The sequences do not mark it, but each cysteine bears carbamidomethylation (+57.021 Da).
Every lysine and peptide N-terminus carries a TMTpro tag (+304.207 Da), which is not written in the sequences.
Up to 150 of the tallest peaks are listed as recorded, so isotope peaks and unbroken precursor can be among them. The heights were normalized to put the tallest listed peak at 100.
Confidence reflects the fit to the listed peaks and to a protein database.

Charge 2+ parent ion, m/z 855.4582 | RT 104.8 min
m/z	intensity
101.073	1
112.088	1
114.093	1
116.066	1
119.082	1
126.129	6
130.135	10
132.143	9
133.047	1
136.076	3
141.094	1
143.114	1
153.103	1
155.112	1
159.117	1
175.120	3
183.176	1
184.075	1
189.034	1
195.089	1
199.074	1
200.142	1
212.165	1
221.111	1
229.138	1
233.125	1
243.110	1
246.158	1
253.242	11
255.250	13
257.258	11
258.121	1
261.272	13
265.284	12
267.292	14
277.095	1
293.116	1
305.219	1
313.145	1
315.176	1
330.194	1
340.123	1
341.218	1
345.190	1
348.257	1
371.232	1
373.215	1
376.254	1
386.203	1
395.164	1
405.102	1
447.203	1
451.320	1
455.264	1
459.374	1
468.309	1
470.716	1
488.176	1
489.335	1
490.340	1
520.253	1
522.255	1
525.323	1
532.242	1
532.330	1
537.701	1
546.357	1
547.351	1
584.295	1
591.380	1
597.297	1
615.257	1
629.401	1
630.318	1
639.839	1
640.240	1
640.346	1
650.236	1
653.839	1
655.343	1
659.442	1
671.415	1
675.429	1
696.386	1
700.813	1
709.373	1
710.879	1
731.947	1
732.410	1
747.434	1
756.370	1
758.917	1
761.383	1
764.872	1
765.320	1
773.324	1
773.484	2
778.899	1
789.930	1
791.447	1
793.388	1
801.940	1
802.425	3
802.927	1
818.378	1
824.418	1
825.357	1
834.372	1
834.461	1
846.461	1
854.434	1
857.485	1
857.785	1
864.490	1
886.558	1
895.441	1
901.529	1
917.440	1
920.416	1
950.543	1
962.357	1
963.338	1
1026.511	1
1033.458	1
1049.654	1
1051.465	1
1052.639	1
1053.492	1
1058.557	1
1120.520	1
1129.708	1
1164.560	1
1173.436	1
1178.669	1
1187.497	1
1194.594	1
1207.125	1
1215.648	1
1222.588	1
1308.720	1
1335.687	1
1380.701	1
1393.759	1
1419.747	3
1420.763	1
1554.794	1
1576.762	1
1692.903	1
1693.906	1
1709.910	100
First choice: ALGLNIYEQNDR
ID confidence: 60%
Alternatives: none in contention
Annotation:
1709.910  p
130.135  reporter ion
132.143  reporter ion
126.129  reporter ion
175.120  y1
136.076  immonium Y
773.484  b5
846.461  p-H2O^2+
546.357  b3
886.558  b6
489.335  b2
376.254  b1
659.442  b4
1178.669  b8
1051.465  y8
532.242  y4
112.088  immonium R-NH3
348.257  a1
1033.458  y8-H2O
490.340  b2 13C
1164.560  y9
920.416  y7-NH3

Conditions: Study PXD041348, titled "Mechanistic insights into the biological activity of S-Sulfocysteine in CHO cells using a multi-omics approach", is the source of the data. Sample: Cricetulus griseus. The sample: run type: fraction series; strain: CHO-K1 GS; material: cells; extract: tryptic peptides, high pH reversed-phase fraction; fraction: fraction 2. Proteolysis: trypsin. Analysis was carried out on timsTOF Pro.